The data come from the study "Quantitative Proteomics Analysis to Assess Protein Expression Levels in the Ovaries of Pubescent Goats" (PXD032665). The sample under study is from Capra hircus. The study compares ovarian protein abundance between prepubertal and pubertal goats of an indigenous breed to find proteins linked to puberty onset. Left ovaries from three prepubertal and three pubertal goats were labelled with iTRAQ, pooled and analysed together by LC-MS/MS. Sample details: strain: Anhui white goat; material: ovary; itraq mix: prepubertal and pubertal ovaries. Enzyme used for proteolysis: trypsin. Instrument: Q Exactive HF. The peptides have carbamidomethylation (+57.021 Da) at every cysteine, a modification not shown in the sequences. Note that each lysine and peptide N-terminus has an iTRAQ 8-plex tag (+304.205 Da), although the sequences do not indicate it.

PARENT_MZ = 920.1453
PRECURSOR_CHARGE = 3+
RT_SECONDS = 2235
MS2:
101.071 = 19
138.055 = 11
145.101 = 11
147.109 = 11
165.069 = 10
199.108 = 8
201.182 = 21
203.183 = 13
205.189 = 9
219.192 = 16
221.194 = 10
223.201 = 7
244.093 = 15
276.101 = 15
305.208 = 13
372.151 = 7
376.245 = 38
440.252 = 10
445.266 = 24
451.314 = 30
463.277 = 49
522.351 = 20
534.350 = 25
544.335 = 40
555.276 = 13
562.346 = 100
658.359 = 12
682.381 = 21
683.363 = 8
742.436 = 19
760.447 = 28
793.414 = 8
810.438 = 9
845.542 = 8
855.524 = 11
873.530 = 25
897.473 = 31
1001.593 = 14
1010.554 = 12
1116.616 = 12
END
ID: ASVPTIQDQASAM[+15.9949]QLSQCAK
How sure: 99%
Modifications: oxidation on M13
Molecular formula: C101[13C]14H196N32[15N]2O39S2
Precursor mass error: -4.0 ppm
Share of listed intensity explained: 79%
Backbone bonds with an ion: 13 of 19
Observed mass: 2757.414 Da
Assignments: 101.071 Q immonium | 199.108 internal-PT | 244.093 internal-QD | 276.101 internal-M[+15.9949]Q | 305.208 whole tag | 372.151 internal-QDQ | 376.245 b1 | 445.266 b2-H2O | 451.314 y1 | 463.277 b2 | 522.351 y2 | 534.350 a3 | 544.335 b3-H2O | 555.276 internal-PTIQD | 562.346 b3 | 682.381 y3 | 742.436 b5-H2O | 760.447 b5 | 793.414 y4-NH3 | 810.438 y4 | 855.524 b6-H2O | 873.530 b6 | 897.473 y5 | 1001.593 b7 | 1010.554 y6 | 1116.616 b8